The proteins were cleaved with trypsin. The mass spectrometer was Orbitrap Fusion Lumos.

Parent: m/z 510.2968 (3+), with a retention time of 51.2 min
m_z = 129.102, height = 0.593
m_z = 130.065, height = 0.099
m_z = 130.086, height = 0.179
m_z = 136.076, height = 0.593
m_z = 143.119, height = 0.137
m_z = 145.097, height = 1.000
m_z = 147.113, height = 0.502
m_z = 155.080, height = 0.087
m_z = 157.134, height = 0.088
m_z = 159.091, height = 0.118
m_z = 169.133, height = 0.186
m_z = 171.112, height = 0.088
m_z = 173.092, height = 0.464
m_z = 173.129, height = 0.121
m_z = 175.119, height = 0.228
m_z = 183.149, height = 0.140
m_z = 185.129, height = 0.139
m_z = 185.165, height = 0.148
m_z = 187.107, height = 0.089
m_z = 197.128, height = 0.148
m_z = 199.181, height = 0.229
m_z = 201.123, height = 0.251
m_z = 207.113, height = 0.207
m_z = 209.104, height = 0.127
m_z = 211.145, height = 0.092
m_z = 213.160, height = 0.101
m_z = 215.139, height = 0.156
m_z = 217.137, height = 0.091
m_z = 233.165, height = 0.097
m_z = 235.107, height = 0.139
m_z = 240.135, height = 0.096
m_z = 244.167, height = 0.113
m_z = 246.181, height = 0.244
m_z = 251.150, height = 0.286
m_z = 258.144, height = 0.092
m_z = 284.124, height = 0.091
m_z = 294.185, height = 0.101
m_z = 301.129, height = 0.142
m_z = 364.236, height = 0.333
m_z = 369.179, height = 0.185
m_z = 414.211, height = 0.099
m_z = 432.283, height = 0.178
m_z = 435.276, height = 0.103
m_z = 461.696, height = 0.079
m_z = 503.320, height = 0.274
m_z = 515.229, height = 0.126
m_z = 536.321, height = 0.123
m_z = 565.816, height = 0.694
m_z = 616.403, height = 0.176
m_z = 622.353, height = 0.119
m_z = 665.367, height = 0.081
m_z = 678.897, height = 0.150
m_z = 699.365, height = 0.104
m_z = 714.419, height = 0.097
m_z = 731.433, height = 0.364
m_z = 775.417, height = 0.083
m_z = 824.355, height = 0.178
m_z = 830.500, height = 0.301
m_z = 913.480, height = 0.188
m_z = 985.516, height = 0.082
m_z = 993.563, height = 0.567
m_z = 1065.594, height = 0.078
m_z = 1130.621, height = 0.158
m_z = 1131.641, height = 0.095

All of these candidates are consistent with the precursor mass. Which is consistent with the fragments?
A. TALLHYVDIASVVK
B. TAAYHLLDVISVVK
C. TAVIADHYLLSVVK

Candidate A, TALLHYVDIASVVK. Compare the matched b and y ions: 17 for A, 7 for B and 7 for C.

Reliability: very high
Peaks accounted for:
ion	m/z
y1	147.113
y2	246.181
y3^2	173.129
y4	432.283
y5	503.320
y6	616.403
y7	731.433
y8	830.500
y9	993.563
y10	1130.621
y10^2	565.816
y11^2	622.353
y12^2	678.897
y13^2	714.419
b2	173.092
b5	536.321
b8	913.480
y1-18	129.102
y1-17	130.086
b2-18	155.080
a2	145.097
internal AL-28	157.134
internal AL	185.129
internal SV	187.107
internal ASV-18	240.135
internal LH	251.150
internal ASV	258.144
internal HY	301.129
internal LLH	364.236
internal LHY	414.211
internal HYVD	515.229
Y immonium	136.076